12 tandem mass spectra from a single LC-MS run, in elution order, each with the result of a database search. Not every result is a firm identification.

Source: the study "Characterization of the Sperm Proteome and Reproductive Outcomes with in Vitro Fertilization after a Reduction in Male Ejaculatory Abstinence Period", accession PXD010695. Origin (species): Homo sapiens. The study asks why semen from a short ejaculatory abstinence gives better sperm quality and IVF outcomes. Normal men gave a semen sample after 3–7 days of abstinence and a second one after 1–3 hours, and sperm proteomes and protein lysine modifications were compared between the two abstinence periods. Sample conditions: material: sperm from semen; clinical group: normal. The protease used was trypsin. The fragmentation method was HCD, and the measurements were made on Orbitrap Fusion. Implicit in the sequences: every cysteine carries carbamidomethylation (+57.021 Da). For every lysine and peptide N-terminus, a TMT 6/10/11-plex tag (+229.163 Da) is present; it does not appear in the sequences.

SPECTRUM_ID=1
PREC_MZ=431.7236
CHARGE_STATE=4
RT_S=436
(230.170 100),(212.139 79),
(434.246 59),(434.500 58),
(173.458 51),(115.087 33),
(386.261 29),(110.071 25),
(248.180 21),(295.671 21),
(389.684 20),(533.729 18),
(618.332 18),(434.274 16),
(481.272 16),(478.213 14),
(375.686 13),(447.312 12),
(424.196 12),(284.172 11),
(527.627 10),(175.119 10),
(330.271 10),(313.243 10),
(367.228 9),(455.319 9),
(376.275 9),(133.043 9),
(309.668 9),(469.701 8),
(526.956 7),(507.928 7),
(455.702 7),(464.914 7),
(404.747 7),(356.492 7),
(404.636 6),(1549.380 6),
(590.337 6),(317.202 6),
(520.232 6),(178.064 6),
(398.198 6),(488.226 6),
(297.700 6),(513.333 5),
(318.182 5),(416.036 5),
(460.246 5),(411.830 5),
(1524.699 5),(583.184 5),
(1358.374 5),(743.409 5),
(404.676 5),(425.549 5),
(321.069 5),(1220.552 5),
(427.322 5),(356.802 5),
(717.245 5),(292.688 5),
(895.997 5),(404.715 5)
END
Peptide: no reliable match
Precursor neutral mass: 1722.865 Da

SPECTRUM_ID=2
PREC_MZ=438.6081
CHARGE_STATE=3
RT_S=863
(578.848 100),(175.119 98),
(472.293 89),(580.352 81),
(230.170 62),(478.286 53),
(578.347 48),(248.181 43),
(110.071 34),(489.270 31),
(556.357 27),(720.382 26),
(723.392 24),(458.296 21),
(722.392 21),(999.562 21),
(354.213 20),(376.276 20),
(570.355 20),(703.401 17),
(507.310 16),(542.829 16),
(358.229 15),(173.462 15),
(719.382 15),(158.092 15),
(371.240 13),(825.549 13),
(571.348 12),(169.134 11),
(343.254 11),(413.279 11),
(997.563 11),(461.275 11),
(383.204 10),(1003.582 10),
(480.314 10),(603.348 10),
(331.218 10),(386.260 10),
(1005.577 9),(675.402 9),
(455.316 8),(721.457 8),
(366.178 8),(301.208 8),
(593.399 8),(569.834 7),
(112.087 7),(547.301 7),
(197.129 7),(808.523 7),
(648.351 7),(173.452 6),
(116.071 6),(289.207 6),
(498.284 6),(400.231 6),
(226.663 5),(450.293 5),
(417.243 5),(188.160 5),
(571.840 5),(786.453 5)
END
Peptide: AGMPKPVR, probability 0.98
Elemental formula: C53[13C]8H106N14[15N]2O13S
Precursor neutral mass: 1312.802 Da
Fragment ions: {"imm. R-NH3": 112.087, "y1-NH3": 158.092, "y1": 175.119, "tag ion": 230.170, "b1": 301.208, "y3-NH3": 354.213, "b2": 358.229, "y3": 371.240, "y5^2+": 413.279, "a3": 461.275, "b5^2+": 472.293, "b3": 489.270, "y7^2+": 507.310, "b7^2+": 570.355, "y5-NH3": 808.523, "y5": 825.549}

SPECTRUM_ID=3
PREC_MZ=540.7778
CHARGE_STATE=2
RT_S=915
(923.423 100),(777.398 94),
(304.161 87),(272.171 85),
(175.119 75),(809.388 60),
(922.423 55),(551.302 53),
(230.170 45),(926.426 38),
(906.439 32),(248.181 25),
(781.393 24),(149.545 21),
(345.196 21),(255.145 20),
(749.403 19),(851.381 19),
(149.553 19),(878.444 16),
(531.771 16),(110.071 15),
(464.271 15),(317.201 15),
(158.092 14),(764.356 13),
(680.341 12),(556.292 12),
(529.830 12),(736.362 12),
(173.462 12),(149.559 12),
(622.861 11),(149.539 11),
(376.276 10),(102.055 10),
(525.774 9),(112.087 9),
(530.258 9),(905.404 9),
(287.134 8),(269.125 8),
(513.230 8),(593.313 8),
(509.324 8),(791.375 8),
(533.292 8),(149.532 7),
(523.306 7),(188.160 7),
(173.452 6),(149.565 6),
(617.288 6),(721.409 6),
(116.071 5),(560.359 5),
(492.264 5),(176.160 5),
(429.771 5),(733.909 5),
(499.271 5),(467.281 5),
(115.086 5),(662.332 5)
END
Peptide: SFSPEER, probability 0.70
Precursor neutral mass: 1079.541 Da
Fragment ions: {"imm. E": 102.055, "imm. R-NH3": 112.087, "y1-NH3": 158.092, "y1": 175.119, "tag ion": 230.170, "y2-NH3": 287.134, "y2": 304.161, "b1": 317.201, "b2": 464.271, "y4-NH3": 513.230, "a3": 523.306, "y4": 530.258, "precursor-H2O^2+": 531.771, "b3-H2O": 533.292, "b3": 551.302, "y5": 617.288, "a5": 749.403, "y6": 764.356, "b5": 777.398, "a6": 878.444, "b6": 906.439}

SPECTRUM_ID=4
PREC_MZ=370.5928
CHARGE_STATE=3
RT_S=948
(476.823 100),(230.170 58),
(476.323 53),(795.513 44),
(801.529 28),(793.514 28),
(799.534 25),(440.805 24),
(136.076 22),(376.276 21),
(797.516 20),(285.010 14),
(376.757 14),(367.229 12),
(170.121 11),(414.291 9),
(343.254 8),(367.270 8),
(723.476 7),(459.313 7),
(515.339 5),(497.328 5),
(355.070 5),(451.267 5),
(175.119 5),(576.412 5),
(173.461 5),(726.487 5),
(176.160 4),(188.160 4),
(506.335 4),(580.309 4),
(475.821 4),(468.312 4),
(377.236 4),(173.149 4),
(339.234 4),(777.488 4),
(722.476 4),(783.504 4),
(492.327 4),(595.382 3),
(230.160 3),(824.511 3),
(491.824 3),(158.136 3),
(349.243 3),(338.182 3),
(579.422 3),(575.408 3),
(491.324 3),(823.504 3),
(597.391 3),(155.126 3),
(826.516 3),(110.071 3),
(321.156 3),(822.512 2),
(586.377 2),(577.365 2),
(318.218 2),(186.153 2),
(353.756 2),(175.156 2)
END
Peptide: not identified
Precursor neutral mass: 1108.757 Da

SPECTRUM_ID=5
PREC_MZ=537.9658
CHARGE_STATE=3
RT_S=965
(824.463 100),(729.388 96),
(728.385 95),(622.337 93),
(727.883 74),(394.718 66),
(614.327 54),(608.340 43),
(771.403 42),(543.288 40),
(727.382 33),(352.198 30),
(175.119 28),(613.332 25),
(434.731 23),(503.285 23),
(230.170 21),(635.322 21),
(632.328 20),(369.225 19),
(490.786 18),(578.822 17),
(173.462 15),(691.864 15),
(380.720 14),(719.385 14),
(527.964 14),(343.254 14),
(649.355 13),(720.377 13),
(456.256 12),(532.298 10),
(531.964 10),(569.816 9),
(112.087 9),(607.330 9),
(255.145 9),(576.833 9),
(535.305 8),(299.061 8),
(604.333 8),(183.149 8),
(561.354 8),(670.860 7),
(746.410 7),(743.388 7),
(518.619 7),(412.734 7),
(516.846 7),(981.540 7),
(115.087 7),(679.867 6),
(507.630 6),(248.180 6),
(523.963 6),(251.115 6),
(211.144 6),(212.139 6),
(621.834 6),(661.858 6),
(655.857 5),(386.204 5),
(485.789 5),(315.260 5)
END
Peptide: LCERPLASSPPR, probability 0.99
Elemental formula: C66[13C]4H119N20[15N]O20S
Precursor neutral mass: 1610.876 Da
Fragment ions: {"imm. R-NH3": 112.087, "y1": 175.119, "int. PL-CO": 183.149, "int. PL": 211.144, "tag ion": 230.170, "y2-NH3": 255.145, "a1": 315.260, "b1": 343.254, "y3-NH3": 352.198, "y3": 369.225, "b4-NH3^2+": 386.204, "b4^2+": 394.718, "y8^2+": 412.734, "b5-NH3^2+": 434.731, "y4": 456.256, "y9^2+": 490.786, "b2": 503.285, "precursor-H2O^3+": 531.964, "precursor-H2O^3+ isotope": 532.298, "b7^2+": 535.305, "y5": 543.288, "b8-H2O^2+": 569.816, "b8^2+": 578.822, "a3": 604.333, "b9-H2O^2+": 613.332, "y6": 614.327, "b9^2+": 622.337, "b3": 632.328, "y11^2+": 635.322, "b10-H2O^2+": 661.858, "b10^2+": 670.860, "b11^2+": 719.385, "b4-NH3": 771.403, "y8": 824.463, "b6-NH3": 981.540}

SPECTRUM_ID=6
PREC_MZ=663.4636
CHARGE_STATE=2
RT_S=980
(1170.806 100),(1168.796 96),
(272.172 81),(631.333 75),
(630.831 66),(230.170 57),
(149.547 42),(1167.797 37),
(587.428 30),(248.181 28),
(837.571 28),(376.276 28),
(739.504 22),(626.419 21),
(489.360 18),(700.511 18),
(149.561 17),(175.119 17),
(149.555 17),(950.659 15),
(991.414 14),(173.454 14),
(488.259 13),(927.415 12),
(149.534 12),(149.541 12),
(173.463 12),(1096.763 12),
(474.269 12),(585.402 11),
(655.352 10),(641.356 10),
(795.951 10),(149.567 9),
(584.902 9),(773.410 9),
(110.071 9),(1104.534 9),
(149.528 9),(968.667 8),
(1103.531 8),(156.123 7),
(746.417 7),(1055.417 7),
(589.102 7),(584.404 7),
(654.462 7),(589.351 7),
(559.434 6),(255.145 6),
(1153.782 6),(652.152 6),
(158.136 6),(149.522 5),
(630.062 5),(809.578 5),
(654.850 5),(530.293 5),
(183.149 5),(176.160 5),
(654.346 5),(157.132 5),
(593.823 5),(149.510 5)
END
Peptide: KLVPVRR, probability 0.80
Precursor neutral mass: 1324.913 Da
Fragment ions: {"y1": 175.119, "tag ion": 230.170, "a1": 559.434, "b1": 587.428, "y5": 626.419, "precursor-H2O^2+": 654.462, "b2": 700.511, "y6": 739.504}

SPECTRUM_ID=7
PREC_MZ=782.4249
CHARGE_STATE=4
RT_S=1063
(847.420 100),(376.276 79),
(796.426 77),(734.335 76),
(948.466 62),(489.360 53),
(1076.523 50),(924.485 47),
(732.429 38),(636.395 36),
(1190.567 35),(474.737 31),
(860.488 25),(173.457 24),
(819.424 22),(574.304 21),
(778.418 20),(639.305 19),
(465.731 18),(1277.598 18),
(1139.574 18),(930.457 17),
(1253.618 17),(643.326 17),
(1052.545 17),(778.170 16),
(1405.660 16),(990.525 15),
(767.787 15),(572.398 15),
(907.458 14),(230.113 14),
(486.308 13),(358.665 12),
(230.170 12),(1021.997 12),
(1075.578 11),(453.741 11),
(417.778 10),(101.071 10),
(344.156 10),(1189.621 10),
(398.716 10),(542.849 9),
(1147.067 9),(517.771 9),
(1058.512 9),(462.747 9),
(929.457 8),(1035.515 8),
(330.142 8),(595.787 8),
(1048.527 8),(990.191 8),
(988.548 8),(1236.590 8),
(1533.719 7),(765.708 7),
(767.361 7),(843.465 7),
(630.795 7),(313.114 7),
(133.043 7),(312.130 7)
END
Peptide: unknown
Precursor neutral mass: 3125.670 Da

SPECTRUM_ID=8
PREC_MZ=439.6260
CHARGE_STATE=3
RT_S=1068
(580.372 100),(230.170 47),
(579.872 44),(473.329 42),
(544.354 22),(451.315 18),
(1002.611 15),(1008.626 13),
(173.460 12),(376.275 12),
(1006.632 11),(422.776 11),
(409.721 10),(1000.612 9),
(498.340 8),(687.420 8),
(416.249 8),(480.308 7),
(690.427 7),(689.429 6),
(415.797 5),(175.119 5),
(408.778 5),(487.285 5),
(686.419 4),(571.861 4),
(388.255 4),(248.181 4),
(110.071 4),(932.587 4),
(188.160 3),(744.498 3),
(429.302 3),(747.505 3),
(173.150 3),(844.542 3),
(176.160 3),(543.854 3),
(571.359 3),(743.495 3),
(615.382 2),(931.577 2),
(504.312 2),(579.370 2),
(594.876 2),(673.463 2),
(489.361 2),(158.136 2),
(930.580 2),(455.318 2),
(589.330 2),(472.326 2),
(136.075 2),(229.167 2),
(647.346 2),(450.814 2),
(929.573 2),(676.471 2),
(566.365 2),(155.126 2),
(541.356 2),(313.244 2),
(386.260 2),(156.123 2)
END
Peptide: unidentified
Precursor neutral mass: 1315.856 Da

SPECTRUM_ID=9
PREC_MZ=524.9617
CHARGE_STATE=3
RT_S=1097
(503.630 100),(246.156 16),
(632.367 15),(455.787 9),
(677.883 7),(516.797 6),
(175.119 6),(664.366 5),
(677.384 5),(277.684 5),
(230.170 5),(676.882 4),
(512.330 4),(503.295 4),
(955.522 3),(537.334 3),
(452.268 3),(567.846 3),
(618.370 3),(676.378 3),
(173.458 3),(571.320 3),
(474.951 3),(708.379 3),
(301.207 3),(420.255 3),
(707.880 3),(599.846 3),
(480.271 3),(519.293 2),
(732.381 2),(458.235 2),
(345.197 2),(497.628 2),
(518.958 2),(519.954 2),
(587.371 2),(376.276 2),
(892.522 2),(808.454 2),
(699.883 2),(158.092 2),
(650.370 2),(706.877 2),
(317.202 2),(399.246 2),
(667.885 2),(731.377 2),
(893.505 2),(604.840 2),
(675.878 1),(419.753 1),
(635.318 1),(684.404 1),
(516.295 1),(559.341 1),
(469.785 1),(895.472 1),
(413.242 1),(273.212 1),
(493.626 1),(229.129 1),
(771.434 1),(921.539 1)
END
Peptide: APRPSSILM[Oxidation]EAR, probability 0.99
Elemental formula: C64[13C]4H118N19[15N]O20S
Precursor neutral mass: 1571.863 Da
Fragment ions: {"y1-NH3": 158.092, "y1": 175.119, "y2-NH3": 229.129, "tag ion": 230.170, "y2": 246.156, "a1": 273.212, "b3^2+": 277.684, "b1": 301.207, "b4-H2O^2+": 317.202, "b6^2+": 413.242, "y4-CH4SO": 458.235, "b7^2+": 469.785, "precursor-CH4SO^3+": 503.630, "precursor-H2O^3+": 518.958, "precursor-H2O^3+ isotope": 519.293, "b3-NH3": 537.334, "y5-CH4SO": 571.320, "b9^2+": 599.846, "y5": 635.318, "b10^2+": 664.366, "y6-CH4SO": 684.404, "b11^2+": 699.883, "y6-NH3": 731.377, "y7-CH4SO": 771.434, "b6-NH3": 808.454, "b7-NH3": 921.539, "y9-CH4SO": 955.522}

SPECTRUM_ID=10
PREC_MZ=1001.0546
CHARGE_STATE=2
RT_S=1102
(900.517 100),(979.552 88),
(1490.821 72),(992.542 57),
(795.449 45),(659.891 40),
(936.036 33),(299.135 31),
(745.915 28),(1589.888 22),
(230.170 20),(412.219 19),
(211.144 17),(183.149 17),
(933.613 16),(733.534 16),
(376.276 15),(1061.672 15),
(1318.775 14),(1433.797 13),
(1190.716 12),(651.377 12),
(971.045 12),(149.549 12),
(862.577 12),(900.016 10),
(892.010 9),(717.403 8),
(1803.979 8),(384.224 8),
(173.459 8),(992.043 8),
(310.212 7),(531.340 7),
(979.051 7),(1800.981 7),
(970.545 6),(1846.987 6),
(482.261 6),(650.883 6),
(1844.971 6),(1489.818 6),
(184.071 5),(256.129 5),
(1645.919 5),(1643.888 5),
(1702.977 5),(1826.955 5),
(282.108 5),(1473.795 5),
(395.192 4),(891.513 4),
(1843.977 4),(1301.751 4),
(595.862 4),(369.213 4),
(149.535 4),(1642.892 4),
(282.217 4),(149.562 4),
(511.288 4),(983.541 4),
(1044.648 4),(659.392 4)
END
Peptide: none found
Precursor neutral mass: 2000.095 Da

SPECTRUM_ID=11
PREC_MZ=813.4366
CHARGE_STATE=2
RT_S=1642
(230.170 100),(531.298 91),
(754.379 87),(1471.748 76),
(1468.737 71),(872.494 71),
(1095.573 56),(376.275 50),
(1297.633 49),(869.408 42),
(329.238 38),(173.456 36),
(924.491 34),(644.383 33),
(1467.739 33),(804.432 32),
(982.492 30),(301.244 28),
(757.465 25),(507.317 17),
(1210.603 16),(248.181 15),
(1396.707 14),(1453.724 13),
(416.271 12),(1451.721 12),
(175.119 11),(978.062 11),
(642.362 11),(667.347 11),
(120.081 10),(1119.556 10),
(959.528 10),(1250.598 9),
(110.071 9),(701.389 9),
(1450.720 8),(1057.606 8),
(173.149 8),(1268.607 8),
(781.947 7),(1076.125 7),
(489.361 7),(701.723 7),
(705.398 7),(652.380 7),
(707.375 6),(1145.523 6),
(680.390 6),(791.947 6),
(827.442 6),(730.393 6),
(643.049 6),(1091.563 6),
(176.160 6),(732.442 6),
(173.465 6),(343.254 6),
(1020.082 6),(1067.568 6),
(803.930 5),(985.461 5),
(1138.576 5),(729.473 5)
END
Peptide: VSRCQVCMK, probability 0.55
Precursor neutral mass: 1624.859 Da
Fragment ions: {"tag ion": 230.170, "a1": 301.244, "b1": 329.238, "y1": 376.275, "b2": 416.271, "y2": 507.317, "y3": 667.347, "precursor-H2O^2+": 804.432, "b6": 959.528, "a7": 1091.563, "b7": 1119.556, "y7": 1210.603, "b8": 1250.598, "y8": 1297.633}

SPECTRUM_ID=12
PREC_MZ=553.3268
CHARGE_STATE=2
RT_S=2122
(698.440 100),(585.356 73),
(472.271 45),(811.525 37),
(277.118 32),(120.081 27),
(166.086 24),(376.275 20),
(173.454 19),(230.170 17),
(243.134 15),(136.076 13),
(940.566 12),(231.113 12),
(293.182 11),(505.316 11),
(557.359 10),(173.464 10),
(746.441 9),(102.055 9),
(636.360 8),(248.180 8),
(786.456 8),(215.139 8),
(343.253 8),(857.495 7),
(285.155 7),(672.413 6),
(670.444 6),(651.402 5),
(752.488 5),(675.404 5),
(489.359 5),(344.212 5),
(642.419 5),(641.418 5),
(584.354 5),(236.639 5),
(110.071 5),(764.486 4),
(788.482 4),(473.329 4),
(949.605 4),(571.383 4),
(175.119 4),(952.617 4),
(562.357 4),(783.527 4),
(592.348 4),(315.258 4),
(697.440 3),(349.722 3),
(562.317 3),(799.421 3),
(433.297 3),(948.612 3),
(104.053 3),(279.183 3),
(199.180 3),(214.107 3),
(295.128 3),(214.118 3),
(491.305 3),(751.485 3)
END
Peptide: unknown
Precursor neutral mass: 1104.639 Da